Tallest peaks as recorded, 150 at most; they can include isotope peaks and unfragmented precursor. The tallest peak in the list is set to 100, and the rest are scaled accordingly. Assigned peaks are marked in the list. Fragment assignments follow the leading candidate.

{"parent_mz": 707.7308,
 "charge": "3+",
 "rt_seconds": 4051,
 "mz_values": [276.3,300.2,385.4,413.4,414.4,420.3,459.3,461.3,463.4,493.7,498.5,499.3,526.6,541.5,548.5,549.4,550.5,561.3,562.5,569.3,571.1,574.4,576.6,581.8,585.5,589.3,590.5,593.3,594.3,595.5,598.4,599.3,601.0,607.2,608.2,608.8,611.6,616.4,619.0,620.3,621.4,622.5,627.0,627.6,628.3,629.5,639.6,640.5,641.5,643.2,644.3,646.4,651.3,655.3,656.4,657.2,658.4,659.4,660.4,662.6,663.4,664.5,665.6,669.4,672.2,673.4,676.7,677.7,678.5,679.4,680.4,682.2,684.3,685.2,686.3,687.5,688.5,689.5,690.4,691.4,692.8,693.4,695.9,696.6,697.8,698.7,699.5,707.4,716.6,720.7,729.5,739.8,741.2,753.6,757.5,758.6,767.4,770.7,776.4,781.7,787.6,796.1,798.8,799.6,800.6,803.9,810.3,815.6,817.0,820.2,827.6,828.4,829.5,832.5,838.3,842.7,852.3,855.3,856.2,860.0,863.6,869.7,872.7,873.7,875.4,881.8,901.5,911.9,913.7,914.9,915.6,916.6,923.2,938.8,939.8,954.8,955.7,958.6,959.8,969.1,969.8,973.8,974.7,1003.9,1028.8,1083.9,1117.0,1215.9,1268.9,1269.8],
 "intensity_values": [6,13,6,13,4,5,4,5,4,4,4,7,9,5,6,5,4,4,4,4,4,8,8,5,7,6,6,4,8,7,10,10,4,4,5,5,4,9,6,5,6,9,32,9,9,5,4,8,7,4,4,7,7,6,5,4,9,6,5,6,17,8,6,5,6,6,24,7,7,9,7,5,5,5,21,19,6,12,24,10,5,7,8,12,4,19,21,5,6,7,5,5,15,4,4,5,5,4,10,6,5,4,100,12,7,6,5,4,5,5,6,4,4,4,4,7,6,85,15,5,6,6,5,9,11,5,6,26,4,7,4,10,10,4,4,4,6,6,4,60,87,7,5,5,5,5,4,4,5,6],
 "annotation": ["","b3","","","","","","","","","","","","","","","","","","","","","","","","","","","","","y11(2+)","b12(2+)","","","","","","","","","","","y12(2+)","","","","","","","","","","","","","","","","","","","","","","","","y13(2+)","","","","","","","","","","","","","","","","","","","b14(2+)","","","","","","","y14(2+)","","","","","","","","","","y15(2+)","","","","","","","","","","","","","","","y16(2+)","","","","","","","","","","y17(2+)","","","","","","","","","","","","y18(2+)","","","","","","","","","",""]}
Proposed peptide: AIDLIDEVGAAQSLLPPSRR, 90%
Elemental formula: C92H157N27O30
Precursor error: +5.5 ppm
Share of listed intensity explained: 28%
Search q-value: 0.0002
Order taken from the database: A1-I2, A10-Q12, S13-L14, L15-R20

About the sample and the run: Sample species: Acidithiobacillus caldus. Reference proteome of the acidophilic sulfur-oxidising bacterium Acidithiobacillus caldus grown axenically in continuous culture, part of a biomining project studying planktonic and biofilm cells of single and mixed acidophile cultures on chalcopyrite. The protein sample was treated with trypsin for digestion. Instrument used: LTQ Orbitrap Elite. Fragmentation used: CID. Fragment m/z values are accurate only to about 0.5.